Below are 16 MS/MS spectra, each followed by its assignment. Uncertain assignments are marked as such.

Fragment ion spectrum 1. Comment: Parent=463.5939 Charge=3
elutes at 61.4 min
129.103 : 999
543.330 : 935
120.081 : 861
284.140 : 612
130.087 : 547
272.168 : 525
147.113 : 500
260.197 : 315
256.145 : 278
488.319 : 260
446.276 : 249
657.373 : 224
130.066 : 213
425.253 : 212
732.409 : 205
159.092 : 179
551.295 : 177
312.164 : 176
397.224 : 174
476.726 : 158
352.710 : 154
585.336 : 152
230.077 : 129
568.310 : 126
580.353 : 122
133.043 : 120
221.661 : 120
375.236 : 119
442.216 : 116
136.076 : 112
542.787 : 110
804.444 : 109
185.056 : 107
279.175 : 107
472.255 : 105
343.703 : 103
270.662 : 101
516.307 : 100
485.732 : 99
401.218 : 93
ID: DNKKVFNPWLK (confident, 99%)
PTMs: none | Calculated monoisotopic mass: 1387.7612 Da
Peak annotations:
imm. F 120.081
y1-H2O 129.103
y1-NH3 130.087
y1 147.113
imm. W 159.092
b2 230.077
internal PW-CO 256.145
y2 260.197
y4 2+ 272.168
internal PW 284.140
internal PWL 397.224
y10 3+ 425.253
y3 446.276
b8 2+ 472.255
y8 2+ 516.307
y4 543.330
b5-NH3 568.310
y9 2+ 580.353
b5 585.336
y5 657.373
b6 732.409
y6 804.444

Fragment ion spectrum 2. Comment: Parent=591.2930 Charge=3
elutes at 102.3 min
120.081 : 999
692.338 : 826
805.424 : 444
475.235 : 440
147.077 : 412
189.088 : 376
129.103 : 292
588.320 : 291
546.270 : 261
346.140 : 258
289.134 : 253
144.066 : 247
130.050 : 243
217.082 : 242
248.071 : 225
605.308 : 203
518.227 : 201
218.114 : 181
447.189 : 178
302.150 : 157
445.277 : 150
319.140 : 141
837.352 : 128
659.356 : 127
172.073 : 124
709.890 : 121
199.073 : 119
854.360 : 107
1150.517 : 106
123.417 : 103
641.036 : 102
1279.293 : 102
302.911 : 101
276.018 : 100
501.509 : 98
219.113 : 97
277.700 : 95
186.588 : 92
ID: DTFTAFGNILSC(+57.02)KVAQ (confident, 99%)
PTMs: carbamidomethylation on C12 | Calculated monoisotopic mass: 1770.8611 Da
Peak annotations:
imm. F 120.081
y1-NH3 130.050
y1 147.077
internal GN 172.073
a2 189.088
b2-H2O 199.073
b2 217.082
y2 218.114
internal AF 219.113
internal SC(+57.02) 248.071
internal C(+57.02)K 289.134
internal FGN 319.140
b3-H2O 346.140
y4 445.277
b4-H2O 447.189
internal SC(+57.02)KV 475.235
b5-H2O 518.227
y5 605.308
y6 692.338
y7 805.424
b8-NH3 837.352
b8 854.360

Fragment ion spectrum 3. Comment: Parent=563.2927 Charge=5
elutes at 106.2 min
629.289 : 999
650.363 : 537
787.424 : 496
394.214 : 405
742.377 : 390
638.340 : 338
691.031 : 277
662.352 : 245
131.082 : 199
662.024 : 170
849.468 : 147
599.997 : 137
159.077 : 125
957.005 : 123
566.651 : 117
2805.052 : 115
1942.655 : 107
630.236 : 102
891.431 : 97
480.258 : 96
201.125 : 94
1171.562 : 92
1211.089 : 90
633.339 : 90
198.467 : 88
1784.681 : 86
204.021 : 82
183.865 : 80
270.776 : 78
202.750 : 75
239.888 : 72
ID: DRLEDLSADTAEARAANILHGLGFTR (fairly confident, 90%)
PTMs: none | Calculated monoisotopic mass: 2811.4264 Da
Peak annotations:
internal SA-CO 131.082
internal SA 159.077
internal LS 201.125
y7 2+ 394.214
y4 480.258
y17 3+ 599.997
b5 629.289
y6-NH3 633.339
y18 3+ 638.340
y6 650.363
y19 3+ 662.024
y20 3+ 691.031
b6 742.377
y7 787.424
b17-H2O 2+ 891.431
y18 2+ 957.005

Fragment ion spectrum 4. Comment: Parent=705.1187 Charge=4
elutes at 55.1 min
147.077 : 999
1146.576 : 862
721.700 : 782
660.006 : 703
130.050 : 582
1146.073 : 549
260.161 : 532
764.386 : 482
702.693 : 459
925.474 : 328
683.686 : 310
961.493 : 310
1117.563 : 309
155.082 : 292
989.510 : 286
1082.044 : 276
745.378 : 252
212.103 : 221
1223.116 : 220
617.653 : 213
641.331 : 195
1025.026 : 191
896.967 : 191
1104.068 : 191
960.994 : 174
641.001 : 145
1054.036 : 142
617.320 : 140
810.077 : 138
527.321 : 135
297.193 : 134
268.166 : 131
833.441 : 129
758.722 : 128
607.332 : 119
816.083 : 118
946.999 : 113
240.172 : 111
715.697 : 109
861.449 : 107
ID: DAAPRKVAHTFRGAGEGAGAGAGGAGPGLLQ (fairly confident, 90%)
PTMs: none | Calculated monoisotopic mass: 2816.4430 Da
Peak annotations:
y1-NH3 130.050
y1 147.077
internal GP 155.082
internal GPG 212.103
y2 260.161
internal PGL 268.166
y5 527.321
b19 3+ 617.320
b19 3+ isotope 617.653
b20 3+ 641.001
b20 3+ isotope 641.331
b21 3+ 660.006
b22 3+ 683.686
b23 3+ 702.693
b24 3+ 721.700
b25 3+ 745.378
b26 3+ 764.386
b17 2+ 861.449
b18 2+ 896.967
b19 2+ 925.474
b20 2+ 960.994
b20 2+ isotope 961.493
b21 2+ 989.510
b22 2+ 1025.026
b24 2+ 1082.044
b25 2+ 1117.563
b26 2+ 1146.073
b26 2+ isotope 1146.576
b28 2+ 1223.116

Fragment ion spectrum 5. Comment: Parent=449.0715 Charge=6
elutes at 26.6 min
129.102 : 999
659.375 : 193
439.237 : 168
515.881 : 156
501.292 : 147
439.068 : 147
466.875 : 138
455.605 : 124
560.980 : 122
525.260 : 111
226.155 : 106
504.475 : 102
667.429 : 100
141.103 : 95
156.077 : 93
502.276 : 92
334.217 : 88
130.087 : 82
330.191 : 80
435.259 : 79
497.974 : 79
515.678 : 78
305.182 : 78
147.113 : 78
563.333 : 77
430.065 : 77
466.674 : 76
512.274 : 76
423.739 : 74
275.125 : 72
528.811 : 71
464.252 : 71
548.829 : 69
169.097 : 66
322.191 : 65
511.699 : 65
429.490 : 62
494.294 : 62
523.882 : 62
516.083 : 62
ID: DGQRVEHINIHHEHVTKPKEASK (fairly confident, 90%)
PTMs: none | Calculated monoisotopic mass: 2688.3844 Da
Peak annotations:
y1-H2O 129.102
y1-NH3 130.087
y1 147.113
y3 305.182
y6 2+ 330.191
y12 3+ 464.252
y9 2+ 494.294
b9 2+ 525.260
y6 659.375

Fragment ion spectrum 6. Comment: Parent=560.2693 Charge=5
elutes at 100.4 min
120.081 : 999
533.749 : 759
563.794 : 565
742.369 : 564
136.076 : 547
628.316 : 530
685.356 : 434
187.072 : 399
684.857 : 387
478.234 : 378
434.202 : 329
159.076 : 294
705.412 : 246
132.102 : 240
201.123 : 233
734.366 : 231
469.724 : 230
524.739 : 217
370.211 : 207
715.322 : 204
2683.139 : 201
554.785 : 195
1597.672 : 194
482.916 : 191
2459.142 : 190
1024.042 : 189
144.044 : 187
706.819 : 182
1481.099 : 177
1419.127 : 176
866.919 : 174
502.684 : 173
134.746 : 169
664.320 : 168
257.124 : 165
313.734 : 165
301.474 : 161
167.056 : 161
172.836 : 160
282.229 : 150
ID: DERHSLEAQFTDLEEEFARYRR (fairly confident, 90%)
PTMs: none | Calculated monoisotopic mass: 2796.3216 Da
Peak annotations:
imm. F 120.081
imm. Y 136.076
internal SL 201.123
b7 2+ 434.202
b8 2+ 469.724
b9-H2O 2+ 524.739
b9 2+ 533.749
y8-H2O 2+ 554.785
y8 2+ 563.794
y9 2+ 628.316
y10 2+ 684.857
y10 2+ isotope 685.356
b12-NH3 2+ 706.819
b12 2+ 715.322
y11 2+ 742.369

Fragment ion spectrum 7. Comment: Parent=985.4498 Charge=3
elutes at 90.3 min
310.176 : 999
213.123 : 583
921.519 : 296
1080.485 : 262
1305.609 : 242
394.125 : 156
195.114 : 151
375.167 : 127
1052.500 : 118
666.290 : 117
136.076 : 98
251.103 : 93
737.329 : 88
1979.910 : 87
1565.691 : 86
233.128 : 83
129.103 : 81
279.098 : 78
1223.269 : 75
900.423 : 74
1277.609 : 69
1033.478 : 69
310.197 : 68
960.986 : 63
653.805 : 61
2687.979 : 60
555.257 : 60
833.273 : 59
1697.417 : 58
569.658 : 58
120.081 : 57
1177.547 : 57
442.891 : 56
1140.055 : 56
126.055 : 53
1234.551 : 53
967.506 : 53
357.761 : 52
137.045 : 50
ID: DQSRGQFGGFPGAPYGAGSAAPYNYQPPP (fairly confident, 90%)
PTMs: none | Calculated monoisotopic mass: 2953.3420 Da
Peak annotations:
imm. F 120.081
imm. Y 136.076
y2-H2O 195.114
y2 213.123
y3 310.176
internal PYN 375.167
internal PYNYQ 666.290
b10 1080.485
b11 1177.547
b12 1234.551
a13 1277.609
b13 1305.609
b15 1565.691
b21 1979.910

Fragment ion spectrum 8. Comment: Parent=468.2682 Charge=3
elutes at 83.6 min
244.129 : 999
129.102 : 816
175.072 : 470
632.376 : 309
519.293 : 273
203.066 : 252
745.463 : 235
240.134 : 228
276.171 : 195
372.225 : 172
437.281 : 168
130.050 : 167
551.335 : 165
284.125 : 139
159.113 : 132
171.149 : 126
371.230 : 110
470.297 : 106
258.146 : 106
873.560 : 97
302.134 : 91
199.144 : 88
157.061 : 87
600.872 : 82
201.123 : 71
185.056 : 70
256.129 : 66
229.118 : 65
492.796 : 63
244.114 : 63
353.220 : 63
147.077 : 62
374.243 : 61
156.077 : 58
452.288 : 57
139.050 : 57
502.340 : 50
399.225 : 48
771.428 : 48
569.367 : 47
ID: DSVVEKLIFKPQ (confident, 99%)
PTMs: none | Calculated monoisotopic mass: 1401.7868 Da
Peak annotations:
y1-NH3 130.050
y1 147.077
internal VV-CO 171.149
a2 175.072
b2-H2O 185.056
internal VV 199.144
internal VE-CO 201.123
b2 203.066
internal VE 229.118
internal EK-H2O 240.134
y2 244.129
internal EK 258.146
internal FK 276.171
b3-H2O 284.125
b3 302.134
internal EKL-H2O 353.220
internal EKL 371.230
y3 372.225
internal LIF 374.243
y7 2+ 437.281
internal VEKL 470.297
y8-H2O 2+ 492.796
internal KLIF 502.340
y4 519.293
y9 2+ 551.335
y10 2+ 600.872
y5 632.376
y6 745.463
b7 771.428
y7 873.560

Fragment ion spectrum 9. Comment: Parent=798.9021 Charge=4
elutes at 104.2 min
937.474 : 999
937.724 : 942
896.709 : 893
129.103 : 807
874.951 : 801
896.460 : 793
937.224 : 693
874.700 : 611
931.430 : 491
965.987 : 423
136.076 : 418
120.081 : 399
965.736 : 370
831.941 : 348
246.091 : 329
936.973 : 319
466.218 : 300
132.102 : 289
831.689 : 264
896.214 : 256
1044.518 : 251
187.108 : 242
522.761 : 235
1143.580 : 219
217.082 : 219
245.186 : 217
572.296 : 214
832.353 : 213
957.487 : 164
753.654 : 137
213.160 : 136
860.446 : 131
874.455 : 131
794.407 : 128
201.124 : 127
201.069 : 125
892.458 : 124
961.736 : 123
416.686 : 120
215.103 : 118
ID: DVSKC(+57.02)AGNVIVLELNNEQTGRTTTMSEIL (fairly confident, 90%)
PTMs: carbamidomethylation on C5 | Calculated monoisotopic mass: 3191.5802 Da
Peak annotations:
y1 132.102
a2 187.108
b2 215.103
y2 245.186
b8 2+ 416.686
b9 2+ 466.218
b10 2+ 522.761
b11 2+ 572.296
y7 794.407
b8 832.353
b9 931.430
b10 1044.518
b11 1143.580

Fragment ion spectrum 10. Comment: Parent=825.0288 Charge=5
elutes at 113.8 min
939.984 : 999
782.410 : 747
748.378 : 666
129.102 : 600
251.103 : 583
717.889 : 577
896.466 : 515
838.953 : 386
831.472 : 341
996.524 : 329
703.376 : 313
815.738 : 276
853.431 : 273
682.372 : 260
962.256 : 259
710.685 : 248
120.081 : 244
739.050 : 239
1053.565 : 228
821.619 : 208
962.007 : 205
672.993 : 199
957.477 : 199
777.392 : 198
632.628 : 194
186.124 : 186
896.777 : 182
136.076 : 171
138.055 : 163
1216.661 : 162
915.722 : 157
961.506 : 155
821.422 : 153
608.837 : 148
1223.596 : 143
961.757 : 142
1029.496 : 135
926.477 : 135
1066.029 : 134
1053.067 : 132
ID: DYGKDEDSSEALLKKHEALLSDLEAFGNTIKSLREQA (fairly confident, 90%)
PTMs: none | Calculated monoisotopic mass: 4120.0600 Da
Peak annotations:
imm. F 120.081
imm. Y 136.076
internal GK 186.124
a2 251.103
y11 2+ 608.837
b18 3+ 672.993
y12 2+ 682.372
y6 703.376
b19 3+ 710.685
y13 2+ 717.889
b20 3+ 748.378
b21 3+ 777.392
y14 2+ 782.410
b22 3+ 815.738
parent-H2O 5+ 821.422
parent-NH3 5+ 821.619
y7 831.472
y15 2+ 838.953
b23 3+ 853.431
y16 2+ 896.466
y17 2+ 939.984
y18 2+ 996.524
y19 2+ 1053.067
y19 2+ isotope 1053.565
y11 1216.661

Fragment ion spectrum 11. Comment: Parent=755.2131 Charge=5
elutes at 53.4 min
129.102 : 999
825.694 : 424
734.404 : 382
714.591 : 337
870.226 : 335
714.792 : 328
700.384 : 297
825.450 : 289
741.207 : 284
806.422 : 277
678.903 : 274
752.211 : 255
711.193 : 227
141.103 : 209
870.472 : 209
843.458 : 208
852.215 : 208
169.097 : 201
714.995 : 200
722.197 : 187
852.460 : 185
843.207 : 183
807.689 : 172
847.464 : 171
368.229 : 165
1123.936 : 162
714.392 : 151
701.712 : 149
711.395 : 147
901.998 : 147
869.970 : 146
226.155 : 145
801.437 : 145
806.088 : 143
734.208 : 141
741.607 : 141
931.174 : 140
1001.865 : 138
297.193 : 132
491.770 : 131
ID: APKAGGDSAKVNSAVYKDKSKPTDIRLSNINAAKAVS (tentative, 60%)
Peak annotations:
a2 141.103
b2 169.097
b3 297.193
b4 368.229
b11 2+ 491.770
y13 2+ 678.903
b21 3+ 701.712
b24 3+ 806.088
b24 3+ isotope 806.422
y9-NH3 870.472

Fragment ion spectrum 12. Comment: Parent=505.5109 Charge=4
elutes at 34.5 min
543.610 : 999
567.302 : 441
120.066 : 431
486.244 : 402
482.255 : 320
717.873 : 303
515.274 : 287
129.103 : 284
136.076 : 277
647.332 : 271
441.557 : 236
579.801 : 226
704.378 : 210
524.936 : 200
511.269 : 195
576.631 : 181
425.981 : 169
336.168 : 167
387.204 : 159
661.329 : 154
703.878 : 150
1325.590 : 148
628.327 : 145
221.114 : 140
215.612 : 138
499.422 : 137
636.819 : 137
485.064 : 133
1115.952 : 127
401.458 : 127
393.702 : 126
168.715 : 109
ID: DARGRQLSHHYLHGVATT (fairly confident, 90%)
PTMs: none | Calculated monoisotopic mass: 2018.0195 Da
Peak annotations:
y1 120.066
imm. Y 136.076
y2 221.114
b9 2+ 511.269
b14 3+ 543.610
b15 3+ 576.631
b10 2+ 579.801
b11 2+ 661.329
b12 2+ 717.873

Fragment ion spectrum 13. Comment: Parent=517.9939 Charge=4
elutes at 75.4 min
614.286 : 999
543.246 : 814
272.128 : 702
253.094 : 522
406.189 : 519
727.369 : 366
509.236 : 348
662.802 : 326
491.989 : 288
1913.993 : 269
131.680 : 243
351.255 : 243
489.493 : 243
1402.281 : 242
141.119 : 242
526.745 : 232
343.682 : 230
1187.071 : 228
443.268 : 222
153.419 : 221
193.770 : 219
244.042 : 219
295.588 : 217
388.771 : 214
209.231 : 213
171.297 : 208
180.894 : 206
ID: DHC(+57.02)SLARAAC(+57.02)SLLAHAC(+57.02)R (fairly confident, 90%)
PTMs: carbamidomethylation on C3, carbamidomethylation on C10 and carbamidomethylation on C17 | Calculated monoisotopic mass: 2067.9513 Da
Peak annotations:
b2 253.094
y4 2+ 272.128
y3 406.189
y4 543.246
y5 614.286
b12-H2O 2+ 662.802
y6 727.369

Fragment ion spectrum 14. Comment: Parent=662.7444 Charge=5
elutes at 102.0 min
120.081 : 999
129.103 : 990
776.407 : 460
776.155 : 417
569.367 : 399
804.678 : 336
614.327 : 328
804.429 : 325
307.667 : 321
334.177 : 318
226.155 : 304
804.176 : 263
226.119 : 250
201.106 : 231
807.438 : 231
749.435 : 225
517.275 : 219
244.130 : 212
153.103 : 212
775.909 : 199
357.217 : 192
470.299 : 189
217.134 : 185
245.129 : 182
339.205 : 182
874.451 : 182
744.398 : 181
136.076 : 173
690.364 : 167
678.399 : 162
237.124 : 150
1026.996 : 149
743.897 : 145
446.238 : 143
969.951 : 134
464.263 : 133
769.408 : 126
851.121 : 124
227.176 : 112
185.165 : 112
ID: DKLLVLGVC(+57.02)KHGLGDTYSKLFC(+57.02)DPKMPFA (fairly confident, 90%)
PTMs: carbamidomethylation on C9 and carbamidomethylation on C22 | Calculated monoisotopic mass: 3308.6760 Da
Peak annotations:
imm. F 120.081
imm. Y 136.076
b2-H2O 226.119
y2 237.124
b2 244.130
y3 334.177
b3-H2O 339.205
b3 357.217
b4 470.299
b5 569.367
y6 690.364

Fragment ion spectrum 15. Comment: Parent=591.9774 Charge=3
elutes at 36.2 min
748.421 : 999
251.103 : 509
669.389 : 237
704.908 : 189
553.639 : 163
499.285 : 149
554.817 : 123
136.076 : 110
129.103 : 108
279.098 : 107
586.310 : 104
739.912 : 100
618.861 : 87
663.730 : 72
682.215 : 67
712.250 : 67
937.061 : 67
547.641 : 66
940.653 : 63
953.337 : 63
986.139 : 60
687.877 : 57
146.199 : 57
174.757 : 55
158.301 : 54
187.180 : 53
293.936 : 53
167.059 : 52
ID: DYSATKGERAPVVRPQ (fairly confident, 90%)
PTMs: none | Calculated monoisotopic mass: 1772.9169 Da
Peak annotations:
imm. Y 136.076
a2 251.103
b2 279.098
y14 3+ 499.285
y15 3+ 553.639
y10 2+ 554.817
parent-NH3 3+ 586.310
y11 2+ 618.861
y12 2+ 669.389
y13 2+ 704.908
y14-NH3 2+ 739.912
y14 2+ 748.421

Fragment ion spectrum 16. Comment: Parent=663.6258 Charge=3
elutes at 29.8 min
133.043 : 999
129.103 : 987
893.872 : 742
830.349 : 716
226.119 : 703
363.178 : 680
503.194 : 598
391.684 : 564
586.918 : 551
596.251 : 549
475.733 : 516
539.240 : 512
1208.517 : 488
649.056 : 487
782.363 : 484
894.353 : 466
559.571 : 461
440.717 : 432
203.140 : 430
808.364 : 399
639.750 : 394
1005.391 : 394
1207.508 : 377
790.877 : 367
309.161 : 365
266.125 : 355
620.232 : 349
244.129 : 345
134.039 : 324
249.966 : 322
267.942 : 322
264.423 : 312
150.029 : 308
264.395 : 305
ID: DKHQLC(+57.02)PAGC(+57.02)GHHC(+57.02)QLA (fairly confident, 90%)
PTMs: carbamidomethylation on C6, carbamidomethylation on C10 and carbamidomethylation on C14 | Calculated monoisotopic mass: 1987.8564 Da
Peak annotations:
imm. C(cam) 133.043
y2 203.140
b2-H2O 226.119
b2 244.129
b3-H2O 363.178
b6 2+ 391.684
b8 2+ 475.733
internal HQLC(+57.02) 539.240
b6 782.363
b15 2+ 893.872
y11 1207.508
y11 isotope 1208.517

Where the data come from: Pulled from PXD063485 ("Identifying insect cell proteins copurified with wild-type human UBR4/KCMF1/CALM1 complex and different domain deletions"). The sample was prepared from Trichoplusia ni. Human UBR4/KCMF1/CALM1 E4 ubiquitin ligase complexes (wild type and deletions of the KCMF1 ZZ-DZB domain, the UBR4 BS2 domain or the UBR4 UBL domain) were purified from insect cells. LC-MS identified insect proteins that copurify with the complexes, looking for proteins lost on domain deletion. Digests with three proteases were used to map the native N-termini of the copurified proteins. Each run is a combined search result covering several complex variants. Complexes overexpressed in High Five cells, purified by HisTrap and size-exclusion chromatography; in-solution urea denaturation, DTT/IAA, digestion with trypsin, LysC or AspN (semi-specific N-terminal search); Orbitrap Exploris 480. Recorded for this sample: strain: High Five cells; material: purified recombinant human UBR4/KCMF1/CALM1 complex with copurified insect proteins; extract: HisTrap affinity and size-exclusion purification. Peptides were produced with Asp-N as the protease. Precursors were fragmented using HCD; instrument: Orbitrap Exploris 480.